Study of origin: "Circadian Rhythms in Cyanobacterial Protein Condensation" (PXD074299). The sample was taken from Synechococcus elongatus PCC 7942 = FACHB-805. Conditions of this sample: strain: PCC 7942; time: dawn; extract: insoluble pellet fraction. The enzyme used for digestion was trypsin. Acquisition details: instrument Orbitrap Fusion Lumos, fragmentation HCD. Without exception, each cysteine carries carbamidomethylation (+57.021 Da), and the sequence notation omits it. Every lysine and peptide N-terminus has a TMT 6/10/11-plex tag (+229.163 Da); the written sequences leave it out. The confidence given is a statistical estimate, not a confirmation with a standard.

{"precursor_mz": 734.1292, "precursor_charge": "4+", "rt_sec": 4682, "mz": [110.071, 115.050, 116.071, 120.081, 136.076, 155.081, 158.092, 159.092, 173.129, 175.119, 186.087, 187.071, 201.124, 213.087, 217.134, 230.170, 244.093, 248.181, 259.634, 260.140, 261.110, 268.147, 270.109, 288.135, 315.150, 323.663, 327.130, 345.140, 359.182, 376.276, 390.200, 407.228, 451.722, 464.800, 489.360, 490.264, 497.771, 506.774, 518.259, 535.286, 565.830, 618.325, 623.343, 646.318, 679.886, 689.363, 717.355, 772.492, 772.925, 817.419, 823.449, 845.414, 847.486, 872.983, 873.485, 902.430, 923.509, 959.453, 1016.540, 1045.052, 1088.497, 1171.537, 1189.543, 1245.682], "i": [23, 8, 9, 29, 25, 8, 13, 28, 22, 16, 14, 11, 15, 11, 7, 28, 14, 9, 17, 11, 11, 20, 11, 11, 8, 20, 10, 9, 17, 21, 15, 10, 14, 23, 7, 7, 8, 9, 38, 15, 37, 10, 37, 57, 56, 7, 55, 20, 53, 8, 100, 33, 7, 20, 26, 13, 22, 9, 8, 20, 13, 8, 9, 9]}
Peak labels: 115.050 -> GG internal, 158.092 -> QG-CO internal, 159.092 -> Imm-W, 173.129 -> TV-CO internal, 186.087 -> QG internal, 187.071 -> GE internal, 201.124 -> TV internal, 230.170 -> whole tag, 244.093 -> GGE internal, 260.140 -> TW-CO internal, 288.135 -> TW internal, 345.140 -> GGET internal, 376.276 -> y1, 390.200 -> b1, 464.800 -> y5^2, 489.360 -> y2, 490.264 -> a2, 518.259 -> b2, 565.830 -> y7^2, 618.325 -> a3, 623.343 -> y8^2, 646.318 -> b3, 679.886 -> y9^2, 689.363 -> a4, 717.355 -> b4, 772.492 -> y4, 772.925 -> y10^2, 817.419 -> a5, 823.449 -> y11^2, 845.414 -> b5, 872.983 -> y12^2, 873.485 -> y12^2 isotope, 902.430 -> b6, 923.509 -> y13^2, 959.453 -> b7, 1016.540 -> y15^2, 1045.052 -> y16^2, 1088.497 -> b8, 1171.537 -> b9-H2O, 1189.543 -> b9, 1245.682 -> y8
Proposed sequence: CQQAQGGETVTWIDSDRPWLK
Estimated confidence: very strong
Modified residues: only the fixed ones; Theoretical neutral mass: 2932.4907 Da; Precursor mass error: -1.0 ppm; Explained intensity: 75%; Protein's organism: Synechococcus elongatus; Neutral mass: 2932.488 Da; Residues the ladder does not order: S15-D16, P18-W19